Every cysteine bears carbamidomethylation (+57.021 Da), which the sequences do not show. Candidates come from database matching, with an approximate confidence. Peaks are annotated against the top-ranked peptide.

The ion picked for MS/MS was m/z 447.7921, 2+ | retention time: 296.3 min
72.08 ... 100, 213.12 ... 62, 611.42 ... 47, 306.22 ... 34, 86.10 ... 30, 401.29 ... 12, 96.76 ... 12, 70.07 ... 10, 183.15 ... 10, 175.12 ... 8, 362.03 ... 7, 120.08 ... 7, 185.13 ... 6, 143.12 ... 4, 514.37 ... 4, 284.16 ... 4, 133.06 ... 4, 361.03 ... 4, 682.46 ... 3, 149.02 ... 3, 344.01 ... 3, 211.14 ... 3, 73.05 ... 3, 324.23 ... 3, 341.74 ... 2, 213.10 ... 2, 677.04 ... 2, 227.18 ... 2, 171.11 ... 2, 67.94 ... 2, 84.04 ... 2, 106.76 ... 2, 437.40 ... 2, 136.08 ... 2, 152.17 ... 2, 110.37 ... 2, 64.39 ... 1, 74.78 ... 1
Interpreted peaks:
70.07 Imm-P
72.08 Imm-V
86.10 Imm-L/I
143.12 VA-CO internal
171.11 VA internal
175.12 y1
183.15 PI-CO internal
185.13 a2
211.14 PI internal
213.12 b2
227.18 IL internal
284.16 b3
306.22 y5 2+
324.23 PIL internal
341.74 y6 2+
401.29 y3
514.37 y4
611.42 y5
682.46 y6
Potential peptides:
1) (+42.01)-AVAPILLR 0.99
Modified residues: acetylation on the N-terminus | Formula: C42H75N11O10 | Precursor mass error: -0.2 ppm | Cleavages seen: 5 of 7 | Protein: 3'(2'),5'-bisphosphate nucleotidase 1 (TRIADDRAFT_59822, B3S6J0) | Observed mass: 893.570 Da | Order not fixed by the main ion series: A1-V2

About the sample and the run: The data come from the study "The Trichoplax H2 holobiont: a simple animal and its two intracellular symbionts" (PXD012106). The biological source of the sample is Trichoplax sp. H2. Sample details: material: whole animals. Proteolysis was carried out with trypsin. The instrument was Q Exactive, and the fragmentation method was HCD.